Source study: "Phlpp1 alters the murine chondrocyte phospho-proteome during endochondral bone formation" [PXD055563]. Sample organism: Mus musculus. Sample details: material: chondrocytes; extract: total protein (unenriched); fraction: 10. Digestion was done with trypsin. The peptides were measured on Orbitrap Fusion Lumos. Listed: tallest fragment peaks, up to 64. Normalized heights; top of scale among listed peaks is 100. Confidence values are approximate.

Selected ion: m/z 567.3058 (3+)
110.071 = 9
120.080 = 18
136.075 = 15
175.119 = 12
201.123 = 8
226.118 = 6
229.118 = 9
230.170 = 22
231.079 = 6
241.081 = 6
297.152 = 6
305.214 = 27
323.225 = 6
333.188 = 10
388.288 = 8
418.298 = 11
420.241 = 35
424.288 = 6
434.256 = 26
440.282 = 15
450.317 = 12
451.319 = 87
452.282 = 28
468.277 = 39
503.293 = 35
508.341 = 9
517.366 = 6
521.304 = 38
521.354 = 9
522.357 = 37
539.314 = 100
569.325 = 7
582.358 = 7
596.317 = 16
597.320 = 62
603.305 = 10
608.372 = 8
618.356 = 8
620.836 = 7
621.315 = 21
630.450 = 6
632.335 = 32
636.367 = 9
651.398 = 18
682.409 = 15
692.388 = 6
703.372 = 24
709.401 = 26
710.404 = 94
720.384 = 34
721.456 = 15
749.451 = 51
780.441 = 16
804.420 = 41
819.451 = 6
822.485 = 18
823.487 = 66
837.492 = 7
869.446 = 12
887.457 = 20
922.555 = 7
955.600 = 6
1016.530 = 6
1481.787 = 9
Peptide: (+304.21)-FSPLM(+15.99)TAEGLGTR
How sure: 99%
Mods: a TMTpro tag on the N-terminus and oxidation on M5
Precursor error: +1.2 ppm
Explained intensity: 36%
Taxon: Mus musculus
Neutral mass: 1698.896 Da
Fragment assignments: 539.314 -> b2+ | 749.451 -> b4+ | 804.420 -> y8+ | 521.304 -> b2-H2O+ | 503.293 -> y5+ | 632.335 -> y6+ | 452.282 -> b1+ | 305.214 -> intact tag | 703.372 -> y7+ | 887.457 -> y9-CH4SO+ | 120.080 -> imm(F) | 721.456 -> a4+ | 175.119 -> y1+ | 333.188 -> y3+ | 636.367 -> b3+ | 608.372 -> a3+ | 618.356 -> b3-H2O+ | 424.288 -> a1+